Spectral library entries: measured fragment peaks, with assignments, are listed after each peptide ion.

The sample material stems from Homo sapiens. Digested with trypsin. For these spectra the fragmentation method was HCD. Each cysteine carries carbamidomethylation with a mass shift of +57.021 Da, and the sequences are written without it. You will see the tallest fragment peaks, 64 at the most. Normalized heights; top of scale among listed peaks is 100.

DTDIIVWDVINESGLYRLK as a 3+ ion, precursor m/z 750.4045
159.092 11 W immonium
169.134 6
183.149 7
185.165 11
189.087 31 a2
199.056 6
199.071 49 b2-H2O
201.123 17 internal DI-CO
211.144 17
217.082 27 b2
227.173 5 internal II
229.118 17 internal DI
258.108 6
302.114 22 internal WD
314.099 54 b3-H2O
332.108 100 b3
342.202 11 internal DII
352.246 7
358.209 13
399.185 5
401.181 41 internal VWD
416.298 5 y3
417.197 25 a4
441.263 6
445.193 53 b4
514.267 11 internal IVWD
558.275 17 b5
596.837 7 y10(2+)
613.333 6
646.874 11
717.390 6
724.883 6
732.355 7
752.383 7
757.340 5
759.748 6
763.385 6
770.695 8
773.940 6
795.412 6
796.925 42 y13(2+)
797.428 62 y13(2+) isotope
836.495 35 y7
838.475 7
846.459 55 y14(2+)
846.964 70 y14(2+) isotope
902.994 86 y15(2+)
904.484 7
960.053 11
965.541 11 y8
987.558 7
1017.568 32
1018.047 8
1062.562 8 y9-NH3
1064.548 7
1079.580 81 y9
1192.668 56 y10
1224.624 9
1289.604 9
1291.740 25 y11
1313.607 7
1406.770 33 y12
1592.842 24 y13
1593.840 29 y13 isotope
Assignment confidence: 90%